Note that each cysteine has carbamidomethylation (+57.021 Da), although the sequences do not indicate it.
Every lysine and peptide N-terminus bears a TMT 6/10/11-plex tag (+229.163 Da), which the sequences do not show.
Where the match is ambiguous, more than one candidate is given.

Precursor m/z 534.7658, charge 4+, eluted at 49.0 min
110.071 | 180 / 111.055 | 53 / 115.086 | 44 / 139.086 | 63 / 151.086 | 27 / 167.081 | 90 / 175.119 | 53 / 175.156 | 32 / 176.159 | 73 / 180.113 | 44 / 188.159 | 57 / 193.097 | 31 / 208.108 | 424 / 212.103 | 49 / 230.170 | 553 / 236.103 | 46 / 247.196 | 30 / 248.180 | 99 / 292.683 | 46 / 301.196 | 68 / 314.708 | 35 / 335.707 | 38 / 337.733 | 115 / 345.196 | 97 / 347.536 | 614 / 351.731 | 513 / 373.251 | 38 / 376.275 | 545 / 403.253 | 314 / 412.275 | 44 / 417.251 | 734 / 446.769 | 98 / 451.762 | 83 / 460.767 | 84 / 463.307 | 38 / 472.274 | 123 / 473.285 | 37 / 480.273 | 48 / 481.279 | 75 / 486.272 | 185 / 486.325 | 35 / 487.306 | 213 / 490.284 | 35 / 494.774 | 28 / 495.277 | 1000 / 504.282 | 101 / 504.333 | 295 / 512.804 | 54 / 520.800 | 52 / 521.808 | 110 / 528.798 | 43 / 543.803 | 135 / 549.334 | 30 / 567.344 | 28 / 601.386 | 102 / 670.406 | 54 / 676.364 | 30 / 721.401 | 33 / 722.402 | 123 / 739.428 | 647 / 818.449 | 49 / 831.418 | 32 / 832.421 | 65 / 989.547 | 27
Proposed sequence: DKMSS(ph)PPSS(ph)PQK
Est. probability: 75%
Alternatives: DKMS(ph)SPPSS(ph)PQK - 20%
Protein's organism: Homo sapiens
Peaks accounted for (first sequence): y1 at 376.275, y2 at 504.333, y3 at 601.386, y3 2+ at 301.196, b1 at 345.196, b2 2+ at 351.731, b3 2+ at 417.251, b4 2+ at 460.767, y2-H2O at 486.325, y2-NH3 at 487.306, y3-NH3 2+ at 292.683, y4-H3PO4 at 670.406, y4-H3PO4 2+ at 335.707, b4-H2O 2+ at 451.762, b5-H3PO4 at 989.547, b5-H3PO4 2+ at 495.277, b6-H3PO4 2+ at 543.803, tag ion at 230.170

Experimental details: Sample source (organism): Homo sapiens. Conditions of this sample: strain: KKU-100; material: biliary tract cancer cells; extract: IMAC phosphopeptide enrichment. Enzyme used for proteolysis: trypsin. The mass spectrometer was Q Exactive.